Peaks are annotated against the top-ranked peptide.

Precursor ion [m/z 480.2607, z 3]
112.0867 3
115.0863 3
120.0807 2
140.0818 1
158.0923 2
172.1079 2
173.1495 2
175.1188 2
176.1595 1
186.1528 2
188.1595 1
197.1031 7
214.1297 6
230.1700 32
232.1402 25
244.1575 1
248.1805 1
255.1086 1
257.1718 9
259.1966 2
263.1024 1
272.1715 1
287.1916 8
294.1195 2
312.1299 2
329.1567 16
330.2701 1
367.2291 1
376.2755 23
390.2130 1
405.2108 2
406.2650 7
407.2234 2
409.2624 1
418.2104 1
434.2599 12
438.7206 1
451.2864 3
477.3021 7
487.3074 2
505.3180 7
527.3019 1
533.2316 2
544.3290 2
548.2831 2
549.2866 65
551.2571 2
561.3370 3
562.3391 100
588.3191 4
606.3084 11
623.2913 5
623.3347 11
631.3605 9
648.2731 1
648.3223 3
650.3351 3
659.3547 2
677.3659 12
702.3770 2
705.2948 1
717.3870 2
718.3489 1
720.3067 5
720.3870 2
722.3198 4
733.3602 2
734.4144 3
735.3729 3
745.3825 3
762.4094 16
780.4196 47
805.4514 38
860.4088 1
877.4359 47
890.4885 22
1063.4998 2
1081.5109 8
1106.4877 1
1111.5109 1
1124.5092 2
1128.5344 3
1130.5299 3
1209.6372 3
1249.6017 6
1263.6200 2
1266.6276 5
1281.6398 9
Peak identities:
562.3391: y(3)
549.2866: b(3)
877.4359: b(6)
230.1700: whole tag
376.2755: y(1)
890.4885: y(6)
762.4094: b(5)
329.1567: int(DGR)
677.3659: y(4)
434.2599: b(2)
606.3084: b(4)
287.1916: b(1)
406.2650: a(2)
505.3180: y(2)
214.1297: int(GR)
745.3825: b(5)-NH3
734.4144: a(5)
112.0867: R-NH3 immonium
120.0807: F immonium
544.3290: y(3)-H2O
487.3074: y(2)-H2O
659.3547: y(4)-H2O
259.1966: a(1)
1063.4998: b(8)
263.1024: int(FD)
860.4088: b(6)-NH3
244.1575: y(2)-H2O^2
First choice: [+229.1629]-GFDGRN[+0.9840]GEK[+229.1629] [high]
Chemical formula: C56[13C]8H101N15[15N]2O20
Calculated mass: 1437.7618 Da
Matched intensity: 59%
Bonds covered: 8 of 8
Protein's organism: Mus musculus
Neutral mass: 1437.760 Da

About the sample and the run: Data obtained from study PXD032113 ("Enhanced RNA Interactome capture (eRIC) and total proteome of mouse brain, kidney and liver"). Sample from Mus musculus. Sample details: strain: C57BL/6J; genotype: wild type. Proteolysis: trypsin. Measured on Orbitrap Fusion Lumos.